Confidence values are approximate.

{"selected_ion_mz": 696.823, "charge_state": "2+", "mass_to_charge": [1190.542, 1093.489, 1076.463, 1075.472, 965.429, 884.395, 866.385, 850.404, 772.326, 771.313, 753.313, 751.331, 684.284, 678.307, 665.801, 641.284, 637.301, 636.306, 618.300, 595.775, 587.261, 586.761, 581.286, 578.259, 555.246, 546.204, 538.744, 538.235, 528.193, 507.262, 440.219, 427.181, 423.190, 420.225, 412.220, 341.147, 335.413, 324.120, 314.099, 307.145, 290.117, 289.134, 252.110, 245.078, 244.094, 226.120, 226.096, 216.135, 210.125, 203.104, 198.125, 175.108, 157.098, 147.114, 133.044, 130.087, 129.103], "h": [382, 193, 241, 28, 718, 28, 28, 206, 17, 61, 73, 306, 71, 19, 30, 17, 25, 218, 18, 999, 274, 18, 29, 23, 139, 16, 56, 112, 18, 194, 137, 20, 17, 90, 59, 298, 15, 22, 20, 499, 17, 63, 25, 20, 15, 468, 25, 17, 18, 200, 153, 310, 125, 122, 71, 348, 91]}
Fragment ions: y1-H2O (129.103); y1-NH3 (130.087); imm. C(cam) (133.044); y1 (147.114); a2 (175.108); internal PQ-CO (198.125); b2 (203.104); internal PQ (226.120); internal QD (244.094); internal DE (245.078); y2-H2O (289.134); y2-NH3 (290.117); y2 (307.145); internal PQD (341.147); y3 (420.225); internal PQDV (440.219); y4 (507.262); internal PQDVD (555.246); y10-NH3++ (587.261); y10++ (595.775); y5-H2O (618.300); y5 (636.306); internal PQDVDE (684.284); y6 (751.331); y7 (850.404); y8 (965.429); y9-H2O (1075.472); y9-NH3 (1076.463); y9 (1093.489); y10 (1190.542)
Possible sequences:
#1 TTPQDVDESIC[Carbamidomethyl]K - 0.99
Modifications: carbamidomethylation on C11; Matched intensity: 88%; Bonds covered: 10 of 11; Protein: Small ribosomal subunit protein uS15z (RPS13A, P59223); Residues: 28-39; Protein's organism: Arabidopsis thaliana; Residues whose order the peaks leave open: none

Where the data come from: The sample is from Arabidopsis thaliana. Experimental condition: strain: Col-0; genotype: wild type; material: seedlings (cotyledons); treatment: none (no lincomycin); time: 6 days after sowing; extract: soluble protein fraction. Digestion was done with trypsin. The instrument in this experiment was Q Exactive.